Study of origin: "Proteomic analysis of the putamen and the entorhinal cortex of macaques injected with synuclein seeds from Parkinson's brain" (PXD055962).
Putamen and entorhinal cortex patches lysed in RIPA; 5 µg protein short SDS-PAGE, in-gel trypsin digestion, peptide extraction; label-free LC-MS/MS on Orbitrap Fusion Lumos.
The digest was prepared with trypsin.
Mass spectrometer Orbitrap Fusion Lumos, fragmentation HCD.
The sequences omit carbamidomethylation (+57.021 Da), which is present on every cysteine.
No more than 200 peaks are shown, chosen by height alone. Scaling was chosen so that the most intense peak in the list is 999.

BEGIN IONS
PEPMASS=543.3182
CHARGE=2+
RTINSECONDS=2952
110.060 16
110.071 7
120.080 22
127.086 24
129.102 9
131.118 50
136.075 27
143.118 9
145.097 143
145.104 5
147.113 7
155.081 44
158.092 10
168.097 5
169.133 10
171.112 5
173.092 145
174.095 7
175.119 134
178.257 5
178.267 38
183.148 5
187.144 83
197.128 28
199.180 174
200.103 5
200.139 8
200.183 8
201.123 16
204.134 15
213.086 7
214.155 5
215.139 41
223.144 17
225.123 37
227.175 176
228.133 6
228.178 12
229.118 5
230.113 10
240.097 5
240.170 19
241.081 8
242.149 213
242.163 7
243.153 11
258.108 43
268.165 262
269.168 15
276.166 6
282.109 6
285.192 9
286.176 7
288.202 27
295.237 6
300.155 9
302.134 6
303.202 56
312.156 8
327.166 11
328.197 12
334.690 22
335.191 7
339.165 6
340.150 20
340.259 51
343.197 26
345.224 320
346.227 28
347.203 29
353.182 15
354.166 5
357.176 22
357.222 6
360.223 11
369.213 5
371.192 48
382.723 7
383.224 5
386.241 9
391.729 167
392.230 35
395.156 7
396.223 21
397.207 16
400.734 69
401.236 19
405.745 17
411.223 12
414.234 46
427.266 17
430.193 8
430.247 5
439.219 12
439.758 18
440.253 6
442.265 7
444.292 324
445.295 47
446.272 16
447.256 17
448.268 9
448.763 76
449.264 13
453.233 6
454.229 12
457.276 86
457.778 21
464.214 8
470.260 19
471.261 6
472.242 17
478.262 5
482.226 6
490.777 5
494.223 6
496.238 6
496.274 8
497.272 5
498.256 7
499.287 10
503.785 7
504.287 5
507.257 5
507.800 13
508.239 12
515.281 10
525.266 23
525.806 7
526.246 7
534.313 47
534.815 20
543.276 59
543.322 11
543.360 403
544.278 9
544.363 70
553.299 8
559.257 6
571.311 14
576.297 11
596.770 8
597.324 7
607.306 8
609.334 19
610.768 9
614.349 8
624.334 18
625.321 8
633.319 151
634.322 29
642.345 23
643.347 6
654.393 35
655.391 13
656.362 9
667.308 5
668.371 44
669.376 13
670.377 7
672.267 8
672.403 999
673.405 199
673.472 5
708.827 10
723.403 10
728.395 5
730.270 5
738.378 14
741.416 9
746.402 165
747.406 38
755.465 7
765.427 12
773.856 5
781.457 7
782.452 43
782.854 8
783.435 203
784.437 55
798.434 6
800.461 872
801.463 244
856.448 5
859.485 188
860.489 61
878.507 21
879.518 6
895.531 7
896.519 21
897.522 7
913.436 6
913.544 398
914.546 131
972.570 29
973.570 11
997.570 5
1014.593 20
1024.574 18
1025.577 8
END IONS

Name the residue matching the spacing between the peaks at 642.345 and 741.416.
Delta = 99.071; match: valine (V) (residue mass 99.068).

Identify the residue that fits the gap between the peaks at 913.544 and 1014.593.
The match is threonine (T): gap 101.049, residue mass 101.048.

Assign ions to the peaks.
175.119,y1
288.202,y2
345.224,y3
444.292,y4
672.403,y6
800.461,y7
400.734,y7++
913.544,y8
457.276,y8++
1014.593,y9
507.800,y9++
173.092,b2
286.176,b3
414.234,b4
642.345,b6
741.416,b7
798.434,b8
158.092,y1-NH3
328.197,y3-NH3
427.266,y4-NH3
654.393,y6-H2O
782.452,y7-H2O
783.435,y7-NH3
391.729,y7-H2O++
895.531,y8-H2O
896.519,y8-NH3
448.268,y8-H2O++
448.763,y8-NH3++
997.570,y9-NH3
499.287,y9-NH3++
155.081,b2-H2O
268.165,b3-H2O
396.223,b4-H2O
397.207,b4-NH3
525.266,b5-H2O
526.246,b5-NH3
624.334,b6-H2O
625.321,b6-NH3
723.403,b7-H2O
145.097,a2
386.241,a4
614.349,a6
534.313,parent-H2O++
543.322,parent++
143.118,internal GI-CO
171.112,internal GI
187.144,internal TL-CO
197.128,internal TL-H2O
201.123,internal EV-CO
214.155,internal LQ-CO
215.139,internal TL
229.118,internal EV
230.113,internal QE-CO
240.097,internal QE-H2O
242.149,internal LQ
258.108,internal QE
339.165,internal QEV-H2O
343.197,internal TLQ
353.182,internal LQE-H2O
357.176,internal QEV
371.192,internal LQE
470.260,internal LQEV
472.242,internal TLQE
174.095,b2 13C
243.153,internal LQ 13C
269.168,b3-H2O 13C
346.227,y3 13C
392.230,y7-H2O++ 13C
401.236,y7++ 13C
445.295,y4 13C
449.264,y8-NH3++ 13C
457.778,y8++ 13C
471.261,internal LQEV 13C
534.815,parent-H2O++ 13C
643.347,b6 13C
655.391,y6-H2O 13C
673.405,y6 13C
784.437,y7-NH3 13C
801.463,y7 13C
897.522,y8-NH3 13C
914.546,y8 13C

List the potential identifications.
- ATLQEVVGIR	99%
Probable second peptide in the scan: IADPEHDHTGFLTEYVATR, charge 4, m/z 543.76; its peaks: y2 276.166, b3 300.155, y3 347.203, y4 446.272, y5 609.334, y6 738.378